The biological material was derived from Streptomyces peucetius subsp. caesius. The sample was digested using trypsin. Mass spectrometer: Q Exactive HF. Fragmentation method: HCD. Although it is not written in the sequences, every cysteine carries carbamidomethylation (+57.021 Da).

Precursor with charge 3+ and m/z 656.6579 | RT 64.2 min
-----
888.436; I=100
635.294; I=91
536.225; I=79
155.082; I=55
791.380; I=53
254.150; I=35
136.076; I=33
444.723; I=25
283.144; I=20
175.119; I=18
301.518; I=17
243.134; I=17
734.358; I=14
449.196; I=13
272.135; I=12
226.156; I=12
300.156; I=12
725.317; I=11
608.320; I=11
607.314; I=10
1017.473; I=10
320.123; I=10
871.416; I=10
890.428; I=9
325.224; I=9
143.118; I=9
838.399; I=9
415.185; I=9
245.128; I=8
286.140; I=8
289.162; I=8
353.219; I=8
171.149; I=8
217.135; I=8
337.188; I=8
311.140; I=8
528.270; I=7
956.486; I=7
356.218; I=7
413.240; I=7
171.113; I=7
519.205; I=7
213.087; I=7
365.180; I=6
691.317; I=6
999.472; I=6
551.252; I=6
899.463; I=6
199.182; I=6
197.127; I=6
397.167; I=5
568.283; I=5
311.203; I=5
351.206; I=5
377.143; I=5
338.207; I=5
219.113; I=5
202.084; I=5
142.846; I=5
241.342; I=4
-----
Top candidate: YFDGLELLEPGVVSCNR
Match confidence: 0.99
Also possible: none
Chemical formula: C87H134N22O28S; Monoisotopic mass: 1966.9459 Da; Precursor error: +3.0 ppm; Backbone bonds with an ion: 12 of 16
Peak labels:
  175.119 y1
  289.162 y2
  449.196 y3
  536.225 y4
  635.294 y5
  734.358 y6
  791.380 y7
  888.436 y8
  444.723 y8(2+)
  1017.473 y9
  311.140 b2
  725.317 b6
  838.399 b7
  272.135 y2-17
  519.205 y4-17
  871.416 y8-17
  999.472 y9-18
  283.144 a2
  143.118 internal GL-28
  155.082 internal PG
  171.113 internal GL
  243.134 internal LE
  254.150 internal PGV
  286.140 internal DGL
  300.156 internal GLE
  320.123 internal FDG
  338.207 internal LEL-18
  353.219 internal PGVV
  356.218 internal LEL
  413.240 internal GLEL
  415.185 internal DGLE
  136.076 immonium Y